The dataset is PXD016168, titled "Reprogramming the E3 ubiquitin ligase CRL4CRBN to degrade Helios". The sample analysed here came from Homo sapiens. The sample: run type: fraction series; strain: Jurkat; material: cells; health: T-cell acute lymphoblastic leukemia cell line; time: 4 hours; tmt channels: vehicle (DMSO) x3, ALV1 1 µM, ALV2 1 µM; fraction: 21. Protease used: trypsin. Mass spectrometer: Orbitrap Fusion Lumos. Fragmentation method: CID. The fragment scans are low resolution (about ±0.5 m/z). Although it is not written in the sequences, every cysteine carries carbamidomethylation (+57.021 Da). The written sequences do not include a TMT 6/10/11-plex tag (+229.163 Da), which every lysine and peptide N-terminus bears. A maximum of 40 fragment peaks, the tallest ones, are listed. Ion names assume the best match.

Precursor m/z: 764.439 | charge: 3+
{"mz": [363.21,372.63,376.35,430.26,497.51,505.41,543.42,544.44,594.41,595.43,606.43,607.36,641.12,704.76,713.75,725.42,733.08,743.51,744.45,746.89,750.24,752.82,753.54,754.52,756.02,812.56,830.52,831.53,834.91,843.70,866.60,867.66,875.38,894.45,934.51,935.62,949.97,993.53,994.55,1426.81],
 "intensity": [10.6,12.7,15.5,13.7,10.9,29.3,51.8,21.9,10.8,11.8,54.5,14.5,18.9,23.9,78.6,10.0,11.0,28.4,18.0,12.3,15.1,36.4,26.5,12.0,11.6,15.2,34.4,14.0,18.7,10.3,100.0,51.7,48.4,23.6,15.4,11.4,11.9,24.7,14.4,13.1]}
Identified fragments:
376.35: y1
505.41: y2
606.43: y3
743.51: y4
830.52: y5
993.53: y6
497.51: y6++
713.75: y10++
875.38: y13++
430.26: b2
543.42: b3
753.54: b5
866.60: b6
843.70: b13++
894.45: b14++
725.42: y4-H2O
812.56: y5-H2O
641.12: b10-H2O++
544.44: b3 iso1
607.36: y3 iso1
754.52: b5 iso1
831.53: y5 iso1
867.66: b6 iso1
994.55: y6 iso1
Assignment: TVIPILPSTFYSHTEK (prob. 99%)
Molecular formula: C102[13C]8H173N21[15N]2O29
Calculated monoisotopic mass: 2290.2979 Da
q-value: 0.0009
Taxon: Homo sapiens
Observed mass: 2290.295 Da
Stretches of unproven order: T1-V2, P4-I5, P7-F10